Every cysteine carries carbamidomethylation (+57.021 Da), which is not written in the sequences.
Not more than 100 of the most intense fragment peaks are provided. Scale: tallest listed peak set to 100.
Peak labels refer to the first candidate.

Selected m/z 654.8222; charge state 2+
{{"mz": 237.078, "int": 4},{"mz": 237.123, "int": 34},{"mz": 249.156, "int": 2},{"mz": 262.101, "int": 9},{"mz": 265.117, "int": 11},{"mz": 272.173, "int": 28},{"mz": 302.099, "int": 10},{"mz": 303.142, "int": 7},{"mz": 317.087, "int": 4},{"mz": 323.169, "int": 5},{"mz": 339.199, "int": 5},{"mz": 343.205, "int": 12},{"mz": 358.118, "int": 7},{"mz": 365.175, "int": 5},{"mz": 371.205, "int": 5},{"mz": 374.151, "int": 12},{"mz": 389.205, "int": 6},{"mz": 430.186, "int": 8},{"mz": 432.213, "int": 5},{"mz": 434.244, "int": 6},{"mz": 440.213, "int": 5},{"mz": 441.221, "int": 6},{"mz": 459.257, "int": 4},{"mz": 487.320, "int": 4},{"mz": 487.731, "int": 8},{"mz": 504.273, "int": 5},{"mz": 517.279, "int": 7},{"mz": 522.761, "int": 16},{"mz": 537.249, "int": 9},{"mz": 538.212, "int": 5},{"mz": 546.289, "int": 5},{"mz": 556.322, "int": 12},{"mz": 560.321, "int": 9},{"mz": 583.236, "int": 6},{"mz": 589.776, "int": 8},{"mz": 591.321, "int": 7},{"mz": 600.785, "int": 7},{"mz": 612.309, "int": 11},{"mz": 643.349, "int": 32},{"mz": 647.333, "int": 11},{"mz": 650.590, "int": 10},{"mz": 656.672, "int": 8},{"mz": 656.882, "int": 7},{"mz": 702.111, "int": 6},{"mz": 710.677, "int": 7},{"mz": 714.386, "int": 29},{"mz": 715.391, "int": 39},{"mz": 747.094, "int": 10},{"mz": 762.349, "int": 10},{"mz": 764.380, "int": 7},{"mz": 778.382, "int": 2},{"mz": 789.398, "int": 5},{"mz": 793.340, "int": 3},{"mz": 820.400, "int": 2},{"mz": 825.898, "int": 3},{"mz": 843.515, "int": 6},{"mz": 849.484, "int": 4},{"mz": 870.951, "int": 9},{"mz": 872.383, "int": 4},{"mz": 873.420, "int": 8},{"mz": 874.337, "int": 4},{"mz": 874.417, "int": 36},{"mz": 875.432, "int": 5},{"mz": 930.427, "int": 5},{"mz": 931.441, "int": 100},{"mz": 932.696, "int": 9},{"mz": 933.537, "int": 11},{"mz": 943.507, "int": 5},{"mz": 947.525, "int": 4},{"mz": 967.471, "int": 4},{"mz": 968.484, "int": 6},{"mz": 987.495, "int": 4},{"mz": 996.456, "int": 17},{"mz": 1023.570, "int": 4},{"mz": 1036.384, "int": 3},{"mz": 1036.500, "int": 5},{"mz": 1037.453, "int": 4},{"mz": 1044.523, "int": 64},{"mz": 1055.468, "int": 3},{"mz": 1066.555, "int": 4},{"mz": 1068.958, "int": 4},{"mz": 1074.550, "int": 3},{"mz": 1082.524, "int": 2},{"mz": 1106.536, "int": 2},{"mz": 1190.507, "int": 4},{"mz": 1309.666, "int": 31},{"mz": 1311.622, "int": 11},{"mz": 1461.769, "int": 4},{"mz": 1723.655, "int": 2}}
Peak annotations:
y2 +PR: 272.173
y3 +A: 343.205
y5 +VN: 556.322
y6 +S: 643.349
y7 +A: 714.386
y8 +C: 874.417
y9 +G: 931.441
y10 +L: 1044.523
y10++: 522.761
b2 +TY: 265.117
b10: 1037.453
a2: 237.123
Shortlist:
#1 TYLGCASVNAPR 0.99
Elemental formula: C55H89N17O18S
Matched intensity: 42%
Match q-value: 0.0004
Organism: Mus musculus
Peptide ends: one end was not made by the enzyme
Stretches of unproven order: T1-Y2, V8-N9, P11-R12

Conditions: The sample was sourced from Mus musculus. Sample details: treatment: proximity-dependent biotinylation of Lima1 interactors; extract: anti-biotin antibody enrichment of biotinylated peptides. The enzyme used for digestion was trypsin. Measured on timsTOF Pro. Peaks come from MaxQuant's processed lists, in which most multiply charged fragments are given as 1+.